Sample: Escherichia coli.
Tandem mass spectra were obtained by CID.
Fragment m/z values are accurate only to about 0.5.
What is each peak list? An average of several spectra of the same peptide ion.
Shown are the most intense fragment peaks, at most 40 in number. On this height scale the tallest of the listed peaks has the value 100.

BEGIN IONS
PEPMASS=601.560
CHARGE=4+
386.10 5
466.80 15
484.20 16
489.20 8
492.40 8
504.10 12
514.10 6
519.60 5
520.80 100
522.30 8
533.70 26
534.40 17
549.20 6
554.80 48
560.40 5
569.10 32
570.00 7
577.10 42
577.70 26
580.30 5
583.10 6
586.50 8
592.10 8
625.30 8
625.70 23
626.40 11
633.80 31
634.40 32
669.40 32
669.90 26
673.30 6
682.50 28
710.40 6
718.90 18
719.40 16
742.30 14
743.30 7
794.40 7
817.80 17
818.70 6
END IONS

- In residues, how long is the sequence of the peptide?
  It has 23 residues.

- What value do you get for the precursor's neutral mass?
  2402.211 Da, which is the difference m/z − 1.00728 multiplied by 4.

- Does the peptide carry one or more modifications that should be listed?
  No, none to report.

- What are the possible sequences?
  FSVHSALPQVALLGDEGAANHNR
Est. probability: 99%

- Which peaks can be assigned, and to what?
  y(9)++: 492.40
y(10)++: 520.80
y(11)++: 577.10
y(12)++: 633.80
y(13)++: 669.40
y(14)++: 718.90
y(16)+++: 554.80
b(7): 742.30
b(9)++: 484.20
b(10)++: 533.70
b(13)++ or y(6): 682.50
b(7) 13C: 743.30

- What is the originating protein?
  N-succinylarginine dihydrolase (astB, P76216), residues 159 to 181.

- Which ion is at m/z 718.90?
  m/z 718.90 = y(14)++; the last 14 residues (VALLGDEGAANHNR), charge 2+.

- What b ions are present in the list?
  b7, b9 and b10.

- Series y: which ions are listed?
  y9, y10, y11, y12, y13, y14 and y16.